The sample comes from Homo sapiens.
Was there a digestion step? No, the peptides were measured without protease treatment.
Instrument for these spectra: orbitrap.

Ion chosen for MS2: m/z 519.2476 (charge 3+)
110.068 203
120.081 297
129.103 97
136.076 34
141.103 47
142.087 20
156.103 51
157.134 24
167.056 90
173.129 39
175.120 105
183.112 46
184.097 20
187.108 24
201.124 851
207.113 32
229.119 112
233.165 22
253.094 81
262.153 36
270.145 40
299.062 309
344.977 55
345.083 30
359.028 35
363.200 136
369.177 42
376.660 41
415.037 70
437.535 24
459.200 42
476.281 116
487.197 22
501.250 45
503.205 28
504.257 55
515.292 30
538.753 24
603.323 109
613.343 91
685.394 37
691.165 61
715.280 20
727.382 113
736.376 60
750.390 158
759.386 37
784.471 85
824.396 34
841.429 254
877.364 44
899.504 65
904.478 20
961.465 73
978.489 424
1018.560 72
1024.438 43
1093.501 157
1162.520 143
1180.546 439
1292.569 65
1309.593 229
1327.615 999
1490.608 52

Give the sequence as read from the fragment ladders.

The precursor, m/z 519.2476 with charge state 3+, has neutral mass 1554.721 Da.

Here is the y series, read from the C-terminus and starting from water plus a proton (19.018):
y1 175.120: +156.102 = R
y2 262.153: +87.033 = S
y3 363.200: +101.047 = T
y4 476.281: +113.081 = L/I
y5 613.343: +137.062 = H
y6 727.382: +114.039 = N
y7 841.429: +114.047 = N
y8 978.489: +137.060 = H
y10 1180.546: +202.057 = maybe D + S; order not shown
y11 1327.615: +147.069 = F
Whole peptide (MH+) minus the last y ion: 228.11 = maybe D + L/I, or E + V, or M + P; order not shown

These steps get as far as [228.11 Da]F[202.057 Da]HNNHLTSR, leaving the gaps open. L = Leu or Ile.

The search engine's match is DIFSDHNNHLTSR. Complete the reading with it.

DI accounts for the 228.11 gap (calc. 228.111).
SD accounts for the 202.057 gap (calc. 202.059).
Calculated mass 1554.718 Da; observed 1554.721 Da.

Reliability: confident
Annotated peaks:
175.120 y1
262.153 y2
363.200 y3
476.281 y4
613.343 y5
727.382 y6
841.429 y7
978.489 y8
1180.546 y10
1327.615 y11
229.119 b2
824.396 y7-17
961.465 y8-17
538.753 y9-17^2
201.124 a2
253.094 internal DH
487.197 internal FSDH
120.081 imm. F